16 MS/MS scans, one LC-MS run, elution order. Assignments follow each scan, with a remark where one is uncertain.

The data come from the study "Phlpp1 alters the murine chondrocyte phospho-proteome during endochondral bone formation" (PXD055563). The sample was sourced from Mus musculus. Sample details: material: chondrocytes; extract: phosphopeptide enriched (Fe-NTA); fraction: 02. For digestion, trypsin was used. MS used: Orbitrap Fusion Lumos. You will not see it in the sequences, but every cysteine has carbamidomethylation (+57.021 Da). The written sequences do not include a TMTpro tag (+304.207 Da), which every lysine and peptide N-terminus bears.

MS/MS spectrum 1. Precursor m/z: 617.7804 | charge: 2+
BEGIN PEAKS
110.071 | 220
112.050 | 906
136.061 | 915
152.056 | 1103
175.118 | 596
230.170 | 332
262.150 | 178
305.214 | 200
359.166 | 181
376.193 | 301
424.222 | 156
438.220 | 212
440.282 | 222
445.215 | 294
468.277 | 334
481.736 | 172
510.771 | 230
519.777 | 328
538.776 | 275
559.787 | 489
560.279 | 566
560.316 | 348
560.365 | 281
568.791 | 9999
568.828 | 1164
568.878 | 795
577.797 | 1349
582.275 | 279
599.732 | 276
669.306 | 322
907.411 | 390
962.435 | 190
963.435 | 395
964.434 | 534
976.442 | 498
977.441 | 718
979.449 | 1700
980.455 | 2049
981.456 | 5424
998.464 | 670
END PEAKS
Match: YSHS(+79.97)NSR [very likely]
Annotation:
- y1, 175.12
- y2, 262.15
- y3, 376.19
- b1, 468.28
- y3-17, 359.17
- y4-98, 445.22
- y5-98, 582.28
- y6-98, 669.31
- b5-98^2, 438.22
- b6-98^2, 481.74
- a1, 440.28
- prec-98^2, 568.79
- imm H, 110.07
- cleaved tag, 305.21

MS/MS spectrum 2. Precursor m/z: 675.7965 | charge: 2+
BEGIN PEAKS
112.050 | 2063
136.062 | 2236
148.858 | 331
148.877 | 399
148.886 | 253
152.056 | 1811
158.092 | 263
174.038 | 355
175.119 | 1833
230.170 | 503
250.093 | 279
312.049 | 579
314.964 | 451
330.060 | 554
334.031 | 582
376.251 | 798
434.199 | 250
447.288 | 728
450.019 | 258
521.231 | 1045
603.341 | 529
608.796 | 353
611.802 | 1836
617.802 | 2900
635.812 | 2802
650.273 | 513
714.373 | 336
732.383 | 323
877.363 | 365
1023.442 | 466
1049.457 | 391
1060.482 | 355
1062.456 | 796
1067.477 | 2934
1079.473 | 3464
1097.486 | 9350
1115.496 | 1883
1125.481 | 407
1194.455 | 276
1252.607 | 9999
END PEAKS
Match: AASS(+79.97)ESSGDR [toss-up]; AAS(+79.97)SESSGDR [long shot]
Annotation (top candidate):
- y1, 175.12
- y4, 434.20
- y5, 521.23
- y6, 650.27
- b1, 376.25
- b2, 447.29
- y1-17, 158.09
- y9-98, 877.36
- b4-98, 603.34
- b5-98, 732.38

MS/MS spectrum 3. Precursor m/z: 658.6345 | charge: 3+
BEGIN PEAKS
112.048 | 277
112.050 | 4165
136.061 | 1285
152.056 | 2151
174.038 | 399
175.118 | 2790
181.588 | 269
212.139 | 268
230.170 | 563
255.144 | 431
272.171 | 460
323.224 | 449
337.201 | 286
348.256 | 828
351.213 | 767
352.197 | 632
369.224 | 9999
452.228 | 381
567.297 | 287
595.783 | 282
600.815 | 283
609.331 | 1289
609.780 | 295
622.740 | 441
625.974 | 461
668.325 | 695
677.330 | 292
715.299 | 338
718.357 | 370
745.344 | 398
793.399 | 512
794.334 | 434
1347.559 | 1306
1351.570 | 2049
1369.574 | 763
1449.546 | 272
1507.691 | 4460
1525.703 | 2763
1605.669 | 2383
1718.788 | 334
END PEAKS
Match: GSQSETRT(+79.97)SDGDPPR [toss-up]; GSQSET(+79.97)RTSDGDPPR [long shot]; GSQSETRTS(+79.97)DGDPPR [long shot]
Annotation (top candidate):
- y1, 175.12
- y2, 272.17
- y3, 369.22
- b5, 793.40
- b12, 1605.67
- y2-17, 255.14
- y3-18, 351.21
- y3-17, 352.20
- b8-98^2, 567.30
- b10-98^2, 668.33
- b12-98, 1507.69
- b12-18^2, 794.33
- prec-98^3, 625.97

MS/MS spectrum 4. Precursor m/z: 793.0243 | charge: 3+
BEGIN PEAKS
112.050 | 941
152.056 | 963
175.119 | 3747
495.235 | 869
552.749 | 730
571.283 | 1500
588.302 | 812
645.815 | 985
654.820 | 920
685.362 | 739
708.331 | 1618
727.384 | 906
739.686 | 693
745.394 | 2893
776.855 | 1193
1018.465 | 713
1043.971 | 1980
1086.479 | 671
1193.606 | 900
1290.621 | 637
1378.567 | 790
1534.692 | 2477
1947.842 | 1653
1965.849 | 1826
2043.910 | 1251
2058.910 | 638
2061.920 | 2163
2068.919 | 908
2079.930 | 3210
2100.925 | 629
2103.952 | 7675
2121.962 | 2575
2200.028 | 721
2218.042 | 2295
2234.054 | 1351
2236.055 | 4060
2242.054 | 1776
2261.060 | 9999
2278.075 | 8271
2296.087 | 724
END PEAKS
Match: AS(+79.97)VRGSSEDDEDTRTPDR [long shot]; ASVRGSS(+79.97)EDDEDTRTPDR [long shot]; ASVRGS(+79.97)SEDDEDTRTPDR [long shot]
Annotation (top candidate):
- y1, 175.12
- y6, 745.39
- y8^2, 495.24
- y9^2, 552.75
- y6-18, 727.38
- y9-18, 1086.48
- b9-98^2, 588.30
- b10-98, 1290.62
- b10-98^2, 645.82
- b12-98, 1534.69

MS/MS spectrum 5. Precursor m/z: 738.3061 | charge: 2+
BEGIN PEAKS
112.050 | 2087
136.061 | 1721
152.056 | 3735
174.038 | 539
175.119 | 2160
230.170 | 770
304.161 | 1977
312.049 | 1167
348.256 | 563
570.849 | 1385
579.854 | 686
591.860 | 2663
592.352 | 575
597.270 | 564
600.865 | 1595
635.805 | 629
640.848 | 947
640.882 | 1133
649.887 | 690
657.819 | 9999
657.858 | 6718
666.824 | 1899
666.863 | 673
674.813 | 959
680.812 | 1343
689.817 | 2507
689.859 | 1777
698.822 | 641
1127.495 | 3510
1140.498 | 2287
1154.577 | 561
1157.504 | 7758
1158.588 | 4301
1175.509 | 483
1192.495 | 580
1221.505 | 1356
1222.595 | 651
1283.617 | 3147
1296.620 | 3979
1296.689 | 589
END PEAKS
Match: S(+79.97)SM(+15.99)SSYEER [toss-up]; SS(+79.97)M(+15.99)SSYEER [long shot]; SSM(+15.99)S(+79.97)SYEER [long shot]; SSM(+15.99)SS(+79.97)YEER [long shot]
Annotation (top candidate):
- y1, 175.12
- y2, 304.16

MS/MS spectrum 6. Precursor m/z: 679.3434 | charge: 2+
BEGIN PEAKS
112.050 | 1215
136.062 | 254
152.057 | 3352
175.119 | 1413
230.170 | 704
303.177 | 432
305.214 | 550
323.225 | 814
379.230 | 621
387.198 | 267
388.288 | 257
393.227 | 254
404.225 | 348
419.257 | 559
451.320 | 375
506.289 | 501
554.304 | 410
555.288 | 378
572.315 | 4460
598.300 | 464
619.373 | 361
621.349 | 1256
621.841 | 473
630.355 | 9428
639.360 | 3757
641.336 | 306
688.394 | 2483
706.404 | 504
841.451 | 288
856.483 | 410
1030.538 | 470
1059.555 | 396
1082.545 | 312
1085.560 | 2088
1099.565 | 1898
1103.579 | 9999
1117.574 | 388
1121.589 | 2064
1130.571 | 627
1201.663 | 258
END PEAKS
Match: NSLS(+79.97)PATQR [near certain]
Annotation:
- y1, 175.12
- y2, 303.18
- y3, 404.23
- y5, 572.32
- b1, 419.26
- b2, 506.29
- b3, 619.37
- y3-17, 387.20
- y5-18, 554.30
- y5-17, 555.29
- y6-98, 641.34
- y8-98, 841.45
- b4-98, 688.39
- b6-98, 856.48
- prec-98^2, 630.36
- cleaved tag, 305.21

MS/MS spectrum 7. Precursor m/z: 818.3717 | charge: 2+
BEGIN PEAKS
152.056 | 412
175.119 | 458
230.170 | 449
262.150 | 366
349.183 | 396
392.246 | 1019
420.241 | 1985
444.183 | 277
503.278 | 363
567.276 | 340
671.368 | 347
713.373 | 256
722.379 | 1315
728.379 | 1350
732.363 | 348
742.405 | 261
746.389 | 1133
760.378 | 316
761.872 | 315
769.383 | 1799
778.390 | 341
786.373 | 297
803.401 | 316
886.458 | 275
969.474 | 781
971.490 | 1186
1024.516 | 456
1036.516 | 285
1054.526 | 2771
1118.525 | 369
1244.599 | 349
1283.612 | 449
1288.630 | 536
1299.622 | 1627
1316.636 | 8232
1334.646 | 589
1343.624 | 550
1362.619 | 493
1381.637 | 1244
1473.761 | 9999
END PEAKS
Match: DM(+15.99)PAAGS(+79.97)LGSSSR [toss-up]; DM(+15.99)PAAGSLGS(+79.97)SSR [toss-up]
Annotation (top candidate):
- y1, 175.12
- y2, 262.15
- y3, 349.18
- b1, 420.24
- b2, 567.28
- y8-98, 732.36
- y9-98, 803.40
- y11-98, 971.49
- y12-98, 1118.53
- b2-64, 503.28
- b4-64, 671.37
- b5-64, 742.41
- a1, 392.25
- prec-98^2, 769.38
- prec-64^2, 786.37

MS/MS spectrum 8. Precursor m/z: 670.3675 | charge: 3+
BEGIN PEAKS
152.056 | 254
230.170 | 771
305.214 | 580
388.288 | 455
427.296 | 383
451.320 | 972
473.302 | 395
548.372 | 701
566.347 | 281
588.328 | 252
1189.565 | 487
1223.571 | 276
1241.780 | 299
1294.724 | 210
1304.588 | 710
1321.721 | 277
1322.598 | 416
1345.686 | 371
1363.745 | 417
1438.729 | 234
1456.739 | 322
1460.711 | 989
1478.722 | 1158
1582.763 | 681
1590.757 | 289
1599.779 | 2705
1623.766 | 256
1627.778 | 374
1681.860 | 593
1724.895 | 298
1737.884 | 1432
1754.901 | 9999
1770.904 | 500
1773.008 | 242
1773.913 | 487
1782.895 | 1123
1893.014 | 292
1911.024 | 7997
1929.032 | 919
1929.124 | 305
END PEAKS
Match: KNENAES(+79.97)PK [very likely]
Annotation:
- y1, 451.32
- y2, 548.37
- b6, 1294.72
- b7-98, 1363.75
- cleaved tag, 305.21

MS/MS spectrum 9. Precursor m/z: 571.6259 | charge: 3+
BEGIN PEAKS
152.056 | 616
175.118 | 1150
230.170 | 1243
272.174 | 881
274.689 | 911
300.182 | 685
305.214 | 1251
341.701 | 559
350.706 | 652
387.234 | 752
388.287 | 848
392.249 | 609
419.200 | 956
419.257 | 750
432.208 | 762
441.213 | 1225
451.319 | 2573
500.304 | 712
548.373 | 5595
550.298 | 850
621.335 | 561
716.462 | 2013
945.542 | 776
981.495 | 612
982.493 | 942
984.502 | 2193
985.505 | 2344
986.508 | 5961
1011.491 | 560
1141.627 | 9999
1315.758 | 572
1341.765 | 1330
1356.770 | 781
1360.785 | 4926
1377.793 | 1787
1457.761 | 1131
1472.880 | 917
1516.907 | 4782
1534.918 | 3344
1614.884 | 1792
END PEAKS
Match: SRS(+79.97)TT(+79.97)PAPK [toss-up]; SRST(+79.97)T(+79.97)PAPK [long shot]; S(+79.97)RSTT(+79.97)PAPK [long shot]; SRS(+79.97)T(+79.97)TPAPK [long shot]
Annotation (top candidate):
- y1, 451.32
- y2, 548.37
- y2^2, 274.69
- y4, 716.46
- y8^3, 441.21
- b1, 392.25
- y6-17, 981.50
- cleaved tag, 305.21

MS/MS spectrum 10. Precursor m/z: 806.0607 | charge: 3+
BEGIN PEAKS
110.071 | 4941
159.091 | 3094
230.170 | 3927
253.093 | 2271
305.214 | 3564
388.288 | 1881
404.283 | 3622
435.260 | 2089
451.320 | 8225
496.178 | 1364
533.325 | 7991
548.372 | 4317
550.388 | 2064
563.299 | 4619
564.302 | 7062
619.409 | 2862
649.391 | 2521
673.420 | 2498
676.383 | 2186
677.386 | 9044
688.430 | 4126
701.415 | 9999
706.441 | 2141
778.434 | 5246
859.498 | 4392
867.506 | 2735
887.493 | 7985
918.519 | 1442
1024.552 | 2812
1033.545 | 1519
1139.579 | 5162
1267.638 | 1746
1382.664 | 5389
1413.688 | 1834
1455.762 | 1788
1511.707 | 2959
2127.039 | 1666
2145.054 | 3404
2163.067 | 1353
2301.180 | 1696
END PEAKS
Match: VEPAWHDQDETSS(+79.97)VK [very likely]; VEPAWHDQDETS(+79.97)SVK [long shot]
Annotation (top candidate):
- y1, 451.32
- y2, 550.39
- b1, 404.28
- b2, 533.33
- b4, 701.42
- b5, 887.49
- b6, 1024.55
- b7, 1139.58
- b8, 1267.64
- b9, 1382.66
- b10, 1511.71
- y3-98, 619.41
- y4-98, 706.44
- a4, 673.42
- a5, 859.50
- internal HD, 253.09
- internal HDQD, 496.18
- imm H, 110.07
- imm W, 159.09
- cleaved tag, 305.21

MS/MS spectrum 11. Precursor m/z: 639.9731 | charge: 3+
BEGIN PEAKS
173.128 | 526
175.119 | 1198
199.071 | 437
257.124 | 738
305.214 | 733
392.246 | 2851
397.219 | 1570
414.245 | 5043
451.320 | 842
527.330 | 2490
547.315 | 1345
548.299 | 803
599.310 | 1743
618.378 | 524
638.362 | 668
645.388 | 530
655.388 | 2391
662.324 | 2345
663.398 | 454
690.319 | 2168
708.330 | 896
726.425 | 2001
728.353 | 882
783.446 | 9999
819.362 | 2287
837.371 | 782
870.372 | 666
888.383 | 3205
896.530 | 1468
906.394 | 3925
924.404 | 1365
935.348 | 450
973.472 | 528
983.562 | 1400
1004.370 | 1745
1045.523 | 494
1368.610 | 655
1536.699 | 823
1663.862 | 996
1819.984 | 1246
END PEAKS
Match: SS(+79.97)SCESLGAQLPAAR [toss-up]; SSS(+79.97)CESLGAQLPAAR [toss-up]
Annotation (top candidate):
- y1, 175.12
- y4, 414.25
- y5, 527.33
- y6, 655.39
- y7, 726.43
- y8, 783.45
- y9, 896.53
- y10, 983.56
- b1, 392.25
- b5, 935.35
- y4-17, 397.22
- y6-17, 638.36
- b3-98, 548.30
- b4-98, 708.33
- b5-98, 837.37
- b6-98, 924.40
- b6-18, 1004.37
- internal GAQ, 257.12
- cleaved tag, 305.21

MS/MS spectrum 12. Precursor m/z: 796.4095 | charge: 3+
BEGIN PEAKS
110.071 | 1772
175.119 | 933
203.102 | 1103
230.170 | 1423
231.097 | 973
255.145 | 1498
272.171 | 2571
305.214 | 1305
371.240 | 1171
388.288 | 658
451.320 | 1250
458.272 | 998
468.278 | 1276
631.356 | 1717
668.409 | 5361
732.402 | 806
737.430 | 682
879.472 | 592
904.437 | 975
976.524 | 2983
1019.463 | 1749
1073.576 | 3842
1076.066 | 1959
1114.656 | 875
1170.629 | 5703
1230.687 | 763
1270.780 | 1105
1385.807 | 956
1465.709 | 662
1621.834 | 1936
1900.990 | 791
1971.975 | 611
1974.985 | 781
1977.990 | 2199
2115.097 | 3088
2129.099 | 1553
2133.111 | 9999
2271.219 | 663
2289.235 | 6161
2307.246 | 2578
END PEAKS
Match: YSFSDDTKS(+79.97)PLSVPR [near certain]
Annotation:
- y1, 175.12
- y2, 272.17
- y3, 371.24
- y4, 458.27
- y6, 668.41
- b1, 468.28
- b5, 904.44
- b6, 1019.46
- y2-17, 255.15
- y7-98, 737.43
- y9-98, 1270.78
- y10-98, 1385.81
- b9-98, 1621.83
- cleaved tag, 305.21

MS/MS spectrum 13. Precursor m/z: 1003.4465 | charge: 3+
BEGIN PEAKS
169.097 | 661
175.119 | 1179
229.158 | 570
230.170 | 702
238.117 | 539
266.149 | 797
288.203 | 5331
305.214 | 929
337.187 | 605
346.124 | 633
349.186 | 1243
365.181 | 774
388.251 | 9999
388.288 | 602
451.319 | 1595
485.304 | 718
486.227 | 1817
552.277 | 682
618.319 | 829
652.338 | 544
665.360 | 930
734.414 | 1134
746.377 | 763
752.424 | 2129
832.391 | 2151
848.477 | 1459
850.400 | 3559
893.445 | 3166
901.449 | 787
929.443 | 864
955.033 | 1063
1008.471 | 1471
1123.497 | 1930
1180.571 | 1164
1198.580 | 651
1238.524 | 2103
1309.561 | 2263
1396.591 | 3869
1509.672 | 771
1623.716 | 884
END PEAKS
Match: T(+79.97)PPST(+79.97)PPATANLSADDDFQNTDLR [likely]; T(+79.97)PPS(+79.97)TPPATANLSADDDFQNTDLR [long shot]
Annotation (top candidate):
- y1, 175.12
- y2, 288.20
- y5, 618.32
- y6, 746.38
- y7, 893.45
- y8, 1008.47
- y9, 1123.50
- y10, 1238.52
- y11, 1309.56
- y12, 1396.59
- y13, 1509.67
- y14, 1623.72
- b1, 486.23
- y6-17^2, 365.18
- b2-98, 485.30
- b5-98, 850.40
- a3, 652.34
- internal PA, 169.10
- internal PPA, 266.15
- internal PPATAN, 552.28
- cleaved tag, 305.21

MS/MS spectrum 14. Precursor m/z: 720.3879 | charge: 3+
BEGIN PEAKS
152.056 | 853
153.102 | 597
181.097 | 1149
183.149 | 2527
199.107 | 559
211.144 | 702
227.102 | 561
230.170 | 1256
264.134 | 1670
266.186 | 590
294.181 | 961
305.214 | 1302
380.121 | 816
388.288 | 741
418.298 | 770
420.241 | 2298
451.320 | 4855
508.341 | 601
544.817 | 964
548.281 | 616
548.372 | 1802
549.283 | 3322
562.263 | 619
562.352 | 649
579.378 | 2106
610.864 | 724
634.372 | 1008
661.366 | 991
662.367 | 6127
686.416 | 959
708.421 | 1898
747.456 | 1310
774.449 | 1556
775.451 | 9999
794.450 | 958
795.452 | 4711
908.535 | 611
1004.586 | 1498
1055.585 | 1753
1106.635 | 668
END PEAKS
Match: DEILPTT(+79.97)PISEQK [very likely]; DEILPT(+79.97)TPISEQK [long shot]
Annotation (top candidate):
- y1, 451.32
- y2, 579.38
- y3, 708.42
- y4, 795.45
- y5, 908.54
- b1, 420.24
- b2, 549.28
- b3, 662.37
- b4, 775.45
- y2-17, 562.35
- y7-98^2, 544.82
- a3, 634.37
- a4, 747.46
- internal PT-18, 181.10
- internal LP-28, 183.15
- internal PT, 199.11
- internal LP, 211.14
- internal PTT(+79.97), 380.12
- cleaved tag, 305.21

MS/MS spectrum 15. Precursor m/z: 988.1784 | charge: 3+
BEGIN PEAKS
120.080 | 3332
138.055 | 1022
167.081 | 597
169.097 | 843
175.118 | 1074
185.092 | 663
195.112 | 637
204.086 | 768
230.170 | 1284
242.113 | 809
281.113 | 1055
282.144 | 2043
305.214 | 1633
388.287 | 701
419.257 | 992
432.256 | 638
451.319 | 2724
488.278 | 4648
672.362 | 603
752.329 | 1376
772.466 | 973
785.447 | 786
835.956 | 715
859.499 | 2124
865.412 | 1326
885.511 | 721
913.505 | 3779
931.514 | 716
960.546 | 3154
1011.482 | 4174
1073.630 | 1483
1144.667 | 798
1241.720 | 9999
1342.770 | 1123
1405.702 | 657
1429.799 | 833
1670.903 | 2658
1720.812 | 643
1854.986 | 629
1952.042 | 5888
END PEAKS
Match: NS(+79.97)PSLQPPSPGSSTPALTSGGILGLSR [near certain]
Annotation:
- y1, 175.12
- y4, 432.26
- y8, 772.47
- y9, 859.50
- y10, 960.55
- y11, 1073.63
- y12, 1144.67
- y13, 1241.72
- y14, 1342.77
- y15, 1429.80
- y18, 1670.90
- y18^2, 835.96
- y20, 1854.99
- y21, 1952.04
- b1, 419.26
- b6, 1011.48
- b2-98, 488.28
- b4-98, 672.36
- b4-18, 752.33
- b5-98, 785.45
- b5-18, 865.41
- b6-98, 913.51
- internal PS-18, 167.08
- internal PA, 169.10
- internal PS, 185.09
- internal PP, 195.11
- internal SPG, 242.11
- internal PPS, 282.14
- cleaved tag, 305.21

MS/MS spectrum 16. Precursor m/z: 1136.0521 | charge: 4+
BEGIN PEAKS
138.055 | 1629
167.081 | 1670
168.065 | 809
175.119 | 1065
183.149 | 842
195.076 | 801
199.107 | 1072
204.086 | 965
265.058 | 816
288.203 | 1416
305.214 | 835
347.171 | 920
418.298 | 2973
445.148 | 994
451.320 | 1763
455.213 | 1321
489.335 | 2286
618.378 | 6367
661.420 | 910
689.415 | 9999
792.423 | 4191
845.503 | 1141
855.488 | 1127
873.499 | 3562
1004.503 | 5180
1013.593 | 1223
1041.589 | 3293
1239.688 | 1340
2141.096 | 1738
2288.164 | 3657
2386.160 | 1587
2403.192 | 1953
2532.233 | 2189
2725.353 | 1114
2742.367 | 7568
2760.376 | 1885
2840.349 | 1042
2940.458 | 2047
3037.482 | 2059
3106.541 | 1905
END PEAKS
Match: LAEAPSPAPTPS(+79.97)PTPLEDFGLQTSASPGRLS(+79.97)PDFVEELR [toss-up]; LAEAPSPAPTPS(+79.97)PTPLEDFGLQTSAS(+79.97)PGRLSPDFVEELR [long shot]; LAEAPSPAPTPSPT(+79.97)PLEDFGLQTSASPGRLS(+79.97)PDFVEELR [long shot]; LAEAPSPAPTPS(+79.97)PTPLEDFGLQTS(+79.97)ASPGRLSPDFVEELR [long shot]
Annotation (top candidate):
- y1, 175.12
- y2, 288.20
- y6, 792.42
- y8, 1004.50
- y21, 2386.16
- y25, 2840.35
- b1, 418.30
- b2, 489.34
- b3, 618.38
- b4, 689.42
- b6, 873.50
- b8, 1041.59
- b10, 1239.69
- y20-98, 2141.10
- y21-98, 2288.16
- y22-98, 2403.19
- y23-98, 2532.23
- y25-98, 2742.37
- y27-98, 2940.46
- b6-18, 855.49
- a4, 661.42
- a6, 845.50
- a8, 1013.59
- internal PT, 199.11
- internal PS(+79.97), 265.06
- internal PLED, 455.21
- cleaved tag, 305.21